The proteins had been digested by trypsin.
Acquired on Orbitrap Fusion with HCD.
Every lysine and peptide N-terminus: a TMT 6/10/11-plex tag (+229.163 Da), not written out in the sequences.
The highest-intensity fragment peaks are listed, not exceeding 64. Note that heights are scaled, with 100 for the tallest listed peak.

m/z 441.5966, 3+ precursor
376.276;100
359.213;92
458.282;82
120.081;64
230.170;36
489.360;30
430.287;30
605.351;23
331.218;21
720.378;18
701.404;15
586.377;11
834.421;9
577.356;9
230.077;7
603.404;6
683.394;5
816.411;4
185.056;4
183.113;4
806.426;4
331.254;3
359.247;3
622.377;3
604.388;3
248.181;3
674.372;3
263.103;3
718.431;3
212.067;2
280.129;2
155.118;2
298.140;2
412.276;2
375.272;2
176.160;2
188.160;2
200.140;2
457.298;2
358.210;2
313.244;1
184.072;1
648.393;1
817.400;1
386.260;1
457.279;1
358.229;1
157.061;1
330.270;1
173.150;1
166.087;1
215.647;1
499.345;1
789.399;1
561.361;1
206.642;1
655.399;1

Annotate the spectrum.
y1 at 376.276, y2 at 489.360, y3 at 603.404, y4 at 718.431, b1 at 359.213, b2 at 458.282, b3 at 605.351, b4 at 720.378, b5 at 834.421, y1-NH3 at 359.247, y3-NH3 at 586.377, y4-NH3 at 701.404, b5-H2O at 816.411, b5-NH3 at 817.400, a1 at 331.218, a2 at 430.287, a3 at 577.356, a5 at 806.426, internal-DN at 230.077, internal-FD at 263.103, imm. F at 120.081, cleaved tag at 230.170

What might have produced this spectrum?
EVFDNLK
Chance of being right: 0.99